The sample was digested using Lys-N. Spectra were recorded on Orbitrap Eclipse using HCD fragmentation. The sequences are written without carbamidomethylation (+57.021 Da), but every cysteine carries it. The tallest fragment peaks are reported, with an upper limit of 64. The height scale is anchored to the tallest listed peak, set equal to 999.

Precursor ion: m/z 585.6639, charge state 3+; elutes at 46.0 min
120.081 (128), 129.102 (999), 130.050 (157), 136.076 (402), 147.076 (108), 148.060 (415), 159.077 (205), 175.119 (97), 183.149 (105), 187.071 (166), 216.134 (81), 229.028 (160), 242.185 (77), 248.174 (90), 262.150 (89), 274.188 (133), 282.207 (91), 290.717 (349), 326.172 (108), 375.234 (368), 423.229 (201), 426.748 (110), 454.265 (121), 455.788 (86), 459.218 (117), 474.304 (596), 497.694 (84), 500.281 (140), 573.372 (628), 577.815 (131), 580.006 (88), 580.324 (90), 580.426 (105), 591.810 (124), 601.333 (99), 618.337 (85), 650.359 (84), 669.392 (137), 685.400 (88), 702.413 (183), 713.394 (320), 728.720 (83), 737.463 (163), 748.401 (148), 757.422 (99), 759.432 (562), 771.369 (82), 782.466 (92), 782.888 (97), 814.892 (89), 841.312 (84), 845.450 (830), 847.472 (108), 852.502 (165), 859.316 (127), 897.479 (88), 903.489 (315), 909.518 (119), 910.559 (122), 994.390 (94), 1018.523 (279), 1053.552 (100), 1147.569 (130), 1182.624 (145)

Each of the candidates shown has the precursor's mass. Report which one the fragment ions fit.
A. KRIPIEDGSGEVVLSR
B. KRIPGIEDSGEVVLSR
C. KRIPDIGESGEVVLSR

A - KRIPIEDGSGEVVLSR. Ion matches (b and y): 18 for A, 12 for B and 12 for C.

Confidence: 99%
Peak labels:
y1: 175.119
b4++: 248.174
y2: 262.150
y3: 375.234
b7++: 426.748
y4: 474.304
y5: 573.372
b11++: 591.810
y6-NH3: 685.400
y6: 702.413
b6: 737.463
y7: 759.432
b7: 852.502
y9: 903.489
b8: 909.518
y10: 1018.523
b10: 1053.552
y11: 1147.569
b11: 1182.624
Probable co-eluting peptide: KISKPDLKPFTPEVR, 3+, precursor 585.68. Ions: b2 242.185, y2 274.188, y4 500.281, y5 601.333, b6 669.392, y6 748.401, y7 845.450